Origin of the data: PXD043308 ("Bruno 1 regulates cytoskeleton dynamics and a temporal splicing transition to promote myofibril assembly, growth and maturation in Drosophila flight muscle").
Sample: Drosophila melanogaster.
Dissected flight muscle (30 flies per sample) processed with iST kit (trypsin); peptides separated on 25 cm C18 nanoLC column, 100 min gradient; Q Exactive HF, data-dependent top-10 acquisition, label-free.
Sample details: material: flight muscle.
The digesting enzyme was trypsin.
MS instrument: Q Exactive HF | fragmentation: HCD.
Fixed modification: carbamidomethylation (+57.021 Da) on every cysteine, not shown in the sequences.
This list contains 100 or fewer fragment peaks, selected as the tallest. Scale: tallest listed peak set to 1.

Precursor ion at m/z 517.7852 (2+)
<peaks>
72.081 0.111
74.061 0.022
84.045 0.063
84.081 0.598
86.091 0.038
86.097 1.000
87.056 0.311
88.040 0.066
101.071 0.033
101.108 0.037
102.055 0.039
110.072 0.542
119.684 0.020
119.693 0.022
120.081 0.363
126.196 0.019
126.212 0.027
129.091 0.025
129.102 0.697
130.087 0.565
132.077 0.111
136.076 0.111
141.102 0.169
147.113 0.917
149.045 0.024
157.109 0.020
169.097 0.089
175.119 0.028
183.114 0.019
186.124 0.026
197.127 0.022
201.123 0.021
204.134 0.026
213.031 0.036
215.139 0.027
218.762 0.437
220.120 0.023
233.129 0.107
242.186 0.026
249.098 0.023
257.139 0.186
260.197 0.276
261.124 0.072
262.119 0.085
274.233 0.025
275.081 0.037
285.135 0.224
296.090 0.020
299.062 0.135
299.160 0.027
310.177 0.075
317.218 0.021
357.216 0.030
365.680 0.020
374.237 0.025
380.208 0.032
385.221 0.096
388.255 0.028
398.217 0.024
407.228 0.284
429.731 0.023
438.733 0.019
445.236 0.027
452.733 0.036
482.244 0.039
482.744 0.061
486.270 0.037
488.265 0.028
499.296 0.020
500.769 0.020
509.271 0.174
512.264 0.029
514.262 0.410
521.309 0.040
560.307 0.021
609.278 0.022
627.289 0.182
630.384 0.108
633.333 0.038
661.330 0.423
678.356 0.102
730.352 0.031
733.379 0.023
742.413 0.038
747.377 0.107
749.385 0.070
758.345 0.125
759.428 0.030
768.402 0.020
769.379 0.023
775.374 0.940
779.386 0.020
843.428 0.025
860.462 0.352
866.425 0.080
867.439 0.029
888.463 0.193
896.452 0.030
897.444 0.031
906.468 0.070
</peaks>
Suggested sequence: RVEEFNLK
Probability correct: 99%
Mods: none | Elemental formula: C46H75N13O14 | Share of listed intensity explained: 64% | Bonds covered: 5 of 7 | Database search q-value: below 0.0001 | Observed mass: 1033.556 Da
Matched peaks: 72.081 = V immonium, 84.045 = E-18 immonium, 84.081 = K-17 immonium, 86.097 = L/I immonium, 87.056 = N immonium, 101.108 = K immonium, 102.055 = E immonium, 120.081 = F immonium, 129.102 = y1-18, 130.087 = y1-17, 147.113 = y1, 242.186 = y2-18, 260.197 = y2, 262.119 = int(FN), 357.216 = y3-17, 374.237 = y3, 385.221 = b3, 486.270 = a4, 509.271 = parent-17(2+), 514.262 = b4, 521.309 = y4, 633.333 = a5, 661.330 = b5, 747.377 = a6, 758.345 = b6-17, 775.374 = b6, 860.462 = a7, 888.463 = b7